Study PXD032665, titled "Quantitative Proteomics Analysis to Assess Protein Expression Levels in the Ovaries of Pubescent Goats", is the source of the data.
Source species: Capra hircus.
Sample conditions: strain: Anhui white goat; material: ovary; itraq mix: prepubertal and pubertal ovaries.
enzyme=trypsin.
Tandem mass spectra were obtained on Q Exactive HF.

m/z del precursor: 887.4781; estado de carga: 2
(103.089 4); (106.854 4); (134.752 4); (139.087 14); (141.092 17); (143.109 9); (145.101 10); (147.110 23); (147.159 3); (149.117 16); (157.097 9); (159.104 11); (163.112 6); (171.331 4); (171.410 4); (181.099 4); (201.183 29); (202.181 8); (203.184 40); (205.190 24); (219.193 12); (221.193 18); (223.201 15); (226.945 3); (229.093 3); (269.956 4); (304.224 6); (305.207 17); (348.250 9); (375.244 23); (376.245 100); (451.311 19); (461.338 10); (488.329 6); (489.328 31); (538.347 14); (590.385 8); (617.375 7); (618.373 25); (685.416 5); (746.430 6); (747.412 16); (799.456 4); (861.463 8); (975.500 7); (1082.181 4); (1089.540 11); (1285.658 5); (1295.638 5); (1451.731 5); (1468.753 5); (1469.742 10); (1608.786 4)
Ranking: {"[+304.2054]-AIEENNNFSK[+304.2054]": "likely", "[+304.2054]-ALEENNNFSK[+304.2054]": "unlikely"}
Identified fragments under the best match: y1 = 451.311, y2 = 538.347, y3 = 685.416, y4 = 799.456, b1 = 376.245, b2 = 489.328, b3 = 618.373, b4 = 747.412, b5 = 861.463, b6 = 975.500, b7 = 1089.540, a1 = 348.250, a2 = 461.338, a3 = 590.385, int NN = 229.093